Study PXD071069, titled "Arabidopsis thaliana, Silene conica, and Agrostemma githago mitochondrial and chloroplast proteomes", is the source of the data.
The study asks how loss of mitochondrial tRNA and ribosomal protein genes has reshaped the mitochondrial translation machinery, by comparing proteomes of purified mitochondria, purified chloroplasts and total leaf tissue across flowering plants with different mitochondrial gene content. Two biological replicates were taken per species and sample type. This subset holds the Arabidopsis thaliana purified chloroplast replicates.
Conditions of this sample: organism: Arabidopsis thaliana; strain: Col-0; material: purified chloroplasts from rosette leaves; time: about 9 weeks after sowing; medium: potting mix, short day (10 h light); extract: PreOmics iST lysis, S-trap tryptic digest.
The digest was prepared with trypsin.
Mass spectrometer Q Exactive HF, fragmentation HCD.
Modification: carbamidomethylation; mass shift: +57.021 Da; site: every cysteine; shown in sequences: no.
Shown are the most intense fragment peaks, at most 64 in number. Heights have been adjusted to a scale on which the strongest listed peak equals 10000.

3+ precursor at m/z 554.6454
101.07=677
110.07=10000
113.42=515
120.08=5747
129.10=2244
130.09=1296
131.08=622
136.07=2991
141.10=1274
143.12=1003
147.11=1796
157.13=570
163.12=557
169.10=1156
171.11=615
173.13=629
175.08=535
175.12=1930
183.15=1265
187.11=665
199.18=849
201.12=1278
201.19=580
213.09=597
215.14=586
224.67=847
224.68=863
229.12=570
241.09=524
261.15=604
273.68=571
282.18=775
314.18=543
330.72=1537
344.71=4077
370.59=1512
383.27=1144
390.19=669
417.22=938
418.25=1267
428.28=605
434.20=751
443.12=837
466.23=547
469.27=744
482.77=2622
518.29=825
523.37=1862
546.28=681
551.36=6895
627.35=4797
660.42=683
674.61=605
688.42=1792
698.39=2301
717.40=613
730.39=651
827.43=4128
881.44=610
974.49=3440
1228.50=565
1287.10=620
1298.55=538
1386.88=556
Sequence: RIIPAHFEAPINAGR
Confidence: 99%
Chemical formula: C75H120N24O19 | Calculated mass: 1660.9162 Da | Error: -1.1 ppm | Intensity explained: 61% | Backbone bonds with an ion: 8 of 14 | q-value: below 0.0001 | Precursor neutral mass: 1660.914 Da | Order taken from the database: R1-I3, P4-A5, P10-I11, N12-G14
Assignments: 110.07 [immonium H], 120.08 [immonium F], 141.10 [int PA-28], 169.10 [int PA], 175.12 [y1], 282.18 [int IPA], 314.18 [y6^2], 344.71 [b6^2], 383.27 [b3], 417.22 [y4], 418.25 [b7^2], 482.77 [b8^2], 518.29 [b9^2], 523.37 [a5], 551.36 [b5], 627.35 [y6], 660.42 [a6], 688.42 [b6], 698.39 [y7], 827.43 [y8], 974.49 [y9]